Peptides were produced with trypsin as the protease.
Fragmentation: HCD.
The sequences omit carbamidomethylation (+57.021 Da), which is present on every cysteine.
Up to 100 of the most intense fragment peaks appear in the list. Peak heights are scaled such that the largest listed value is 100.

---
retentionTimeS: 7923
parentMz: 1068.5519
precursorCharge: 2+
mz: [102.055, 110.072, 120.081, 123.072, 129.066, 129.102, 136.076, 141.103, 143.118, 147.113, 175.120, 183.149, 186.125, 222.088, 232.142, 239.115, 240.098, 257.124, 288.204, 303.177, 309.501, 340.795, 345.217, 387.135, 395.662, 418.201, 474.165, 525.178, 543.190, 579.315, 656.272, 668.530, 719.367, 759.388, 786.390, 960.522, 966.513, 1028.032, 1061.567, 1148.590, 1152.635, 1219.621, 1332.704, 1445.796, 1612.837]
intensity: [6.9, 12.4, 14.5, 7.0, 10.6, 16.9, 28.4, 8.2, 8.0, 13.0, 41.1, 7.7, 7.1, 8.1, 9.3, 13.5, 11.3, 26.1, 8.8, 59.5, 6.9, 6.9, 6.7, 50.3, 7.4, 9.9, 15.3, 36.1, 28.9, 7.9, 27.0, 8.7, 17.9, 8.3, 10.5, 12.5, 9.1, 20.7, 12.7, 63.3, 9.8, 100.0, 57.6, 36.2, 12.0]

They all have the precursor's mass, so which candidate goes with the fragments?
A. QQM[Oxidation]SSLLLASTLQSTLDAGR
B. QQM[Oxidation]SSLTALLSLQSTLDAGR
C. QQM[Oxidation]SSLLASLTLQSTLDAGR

Candidate A. Matched b and y ions per candidate: 12 for A, 8 for B and 10 for C.

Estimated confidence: 0.99
Assignments: [(129.066, "internal AG"), (175.120, "y1"), (232.142, "y2"), (239.115, "b2-H2O"), (240.098, "b2-NH3"), (257.124, "b2"), (303.177, "y3"), (387.135, "b3-NH3"), (418.201, "y4"), (474.165, "b4-NH3"), (719.367, "y7"), (786.390, "b7-H2O"), (960.522, "y9"), (1061.567, "y10"), (1148.590, "y11"), (1219.621, "y12"), (1332.704, "y13"), (1445.796, "y14")]